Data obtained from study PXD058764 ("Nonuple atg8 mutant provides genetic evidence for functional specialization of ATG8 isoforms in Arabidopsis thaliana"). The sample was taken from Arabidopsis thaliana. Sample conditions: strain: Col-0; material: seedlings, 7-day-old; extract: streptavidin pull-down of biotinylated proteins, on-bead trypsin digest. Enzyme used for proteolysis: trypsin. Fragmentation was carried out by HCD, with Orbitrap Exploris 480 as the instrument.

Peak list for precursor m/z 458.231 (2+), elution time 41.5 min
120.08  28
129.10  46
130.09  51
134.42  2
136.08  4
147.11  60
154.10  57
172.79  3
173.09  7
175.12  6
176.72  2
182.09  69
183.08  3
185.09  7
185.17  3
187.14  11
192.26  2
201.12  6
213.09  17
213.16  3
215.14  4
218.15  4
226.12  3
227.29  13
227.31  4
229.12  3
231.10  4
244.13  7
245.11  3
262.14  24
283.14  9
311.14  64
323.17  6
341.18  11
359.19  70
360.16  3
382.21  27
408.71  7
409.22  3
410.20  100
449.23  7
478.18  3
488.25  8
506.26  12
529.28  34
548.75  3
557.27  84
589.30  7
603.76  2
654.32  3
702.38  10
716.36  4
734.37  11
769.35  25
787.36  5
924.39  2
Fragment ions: 410.20 is b4, 557.27 is b5, 359.19 is y3, 182.09 is b2-H2O, 311.14 is b3, 147.11 is y1, 130.09 is y1-NH3, 129.10 is y1-H2O, 529.28 is a5, 120.08 is Imm-F, 382.21 is a4, 769.35 is b7, 262.14 is y2, 213.09 is internal PD, 506.26 is y4, 341.18 is y3-H2O, 283.14 is a3, 488.25 is y4-H2O, 185.09 is internal PD-CO, 244.13 is y2-H2O, 449.23 is prec-H2O++, 716.36 is y6, 183.08 is b2-NH3, 654.32 is b6, 245.11 is y2-NH3, 360.16 is internal FPD
Possible identities: {"QAE[-18.0106]VFPDK": "likely, 75%", "anything else": "unlikely, 25%"}
Observed mass: 914.447 Da